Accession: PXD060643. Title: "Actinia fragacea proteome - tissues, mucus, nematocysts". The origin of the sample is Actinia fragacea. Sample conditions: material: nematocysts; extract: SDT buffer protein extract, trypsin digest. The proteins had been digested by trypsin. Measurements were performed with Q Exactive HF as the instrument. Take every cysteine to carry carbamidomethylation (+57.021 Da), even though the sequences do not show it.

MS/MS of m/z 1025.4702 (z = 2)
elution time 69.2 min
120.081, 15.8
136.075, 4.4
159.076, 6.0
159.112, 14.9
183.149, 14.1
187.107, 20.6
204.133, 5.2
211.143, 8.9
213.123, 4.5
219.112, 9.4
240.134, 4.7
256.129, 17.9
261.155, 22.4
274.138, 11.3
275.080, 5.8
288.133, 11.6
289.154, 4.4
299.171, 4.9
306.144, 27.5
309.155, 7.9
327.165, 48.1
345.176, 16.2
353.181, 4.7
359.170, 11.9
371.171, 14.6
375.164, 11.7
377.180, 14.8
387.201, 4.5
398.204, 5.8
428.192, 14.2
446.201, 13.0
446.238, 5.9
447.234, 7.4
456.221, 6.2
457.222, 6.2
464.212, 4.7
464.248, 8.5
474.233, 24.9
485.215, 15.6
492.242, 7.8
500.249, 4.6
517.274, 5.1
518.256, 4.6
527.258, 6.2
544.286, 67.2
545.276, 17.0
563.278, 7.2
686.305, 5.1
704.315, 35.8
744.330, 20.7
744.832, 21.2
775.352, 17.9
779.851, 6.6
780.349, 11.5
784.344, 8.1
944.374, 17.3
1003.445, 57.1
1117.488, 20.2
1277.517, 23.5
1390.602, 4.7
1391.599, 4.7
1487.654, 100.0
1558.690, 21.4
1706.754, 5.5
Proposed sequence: not identified
Observed mass: 2048.926 Da